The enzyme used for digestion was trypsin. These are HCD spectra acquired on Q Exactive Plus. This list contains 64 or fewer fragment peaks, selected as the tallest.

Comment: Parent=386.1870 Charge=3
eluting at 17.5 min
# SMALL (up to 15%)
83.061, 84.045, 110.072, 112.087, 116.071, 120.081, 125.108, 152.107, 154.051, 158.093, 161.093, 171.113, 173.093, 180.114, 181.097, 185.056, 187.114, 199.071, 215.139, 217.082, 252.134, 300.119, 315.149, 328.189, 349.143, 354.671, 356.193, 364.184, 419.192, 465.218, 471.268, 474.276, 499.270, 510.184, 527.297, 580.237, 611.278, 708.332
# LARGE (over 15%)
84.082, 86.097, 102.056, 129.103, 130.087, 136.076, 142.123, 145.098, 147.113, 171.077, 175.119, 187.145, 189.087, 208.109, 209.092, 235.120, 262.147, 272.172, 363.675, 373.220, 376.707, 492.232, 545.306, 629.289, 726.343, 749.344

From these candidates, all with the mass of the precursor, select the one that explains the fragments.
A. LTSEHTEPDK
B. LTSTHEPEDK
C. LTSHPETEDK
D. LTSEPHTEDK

Answer: D
Match counts for b and y ions: 4 for A, 2 for B, 3 for C and 7 for D.

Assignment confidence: 0.99
Peak identities: immonium L/I = 86.097, y6 = 726.343, y6^2+ = 363.675, immonium K-NH3 = 84.082, y1-H2O = 129.103, immonium E = 102.056, y4 = 492.232, y1 = 147.113, a2 = 187.145, y1-NH3 = 130.087, y5 = 629.289, immonium E-H2O = 84.045, immonium H = 110.072, int. PHTED = 580.237, y5^2+ = 315.149, y6-H2O = 708.332, y7-H2O^2+ = 419.192, y6-H2O^2+ = 354.671, y5-H2O = 611.278, b2 = 215.139